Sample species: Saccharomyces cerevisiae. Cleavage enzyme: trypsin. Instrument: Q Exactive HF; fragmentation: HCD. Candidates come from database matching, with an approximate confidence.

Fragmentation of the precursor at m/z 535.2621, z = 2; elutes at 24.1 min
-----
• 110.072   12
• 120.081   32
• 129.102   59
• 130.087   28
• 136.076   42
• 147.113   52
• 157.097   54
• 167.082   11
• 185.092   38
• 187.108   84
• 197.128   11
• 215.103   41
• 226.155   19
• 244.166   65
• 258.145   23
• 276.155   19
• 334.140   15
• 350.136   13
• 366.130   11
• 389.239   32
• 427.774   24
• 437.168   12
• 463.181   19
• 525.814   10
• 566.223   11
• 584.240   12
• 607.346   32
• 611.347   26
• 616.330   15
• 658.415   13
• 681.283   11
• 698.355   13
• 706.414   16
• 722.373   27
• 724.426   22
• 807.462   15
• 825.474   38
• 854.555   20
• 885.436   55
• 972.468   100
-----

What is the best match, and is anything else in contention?
PSYDAFLEK (0.99)

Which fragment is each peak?
147.11: y1 +K; 276.16: y2 +E; 389.24: y3 +L; 607.35: y5 +AF; 722.37: y6 +D; 885.44: y7 +Y; 972.47: y8 +S; 185.09: b2 +PS; 463.18: b4 +YD; 681.28: b6 +AF; 129.10: y1-H2O; 130.09: y1-NH3; 258.15: y2-H2O; 167.08: b2-H2O; 157.10: a2; 334.14: int(DAF); 350.14: int(YDA); 366.13: int(SYD); 437.17: int(SYDA); 120.08: F immonium; 136.08: Y immonium

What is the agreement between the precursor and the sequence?
Referenced to the computed m/z of 535.2637, the error is -2.9 ppm.

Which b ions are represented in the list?
b2, b4 and b6.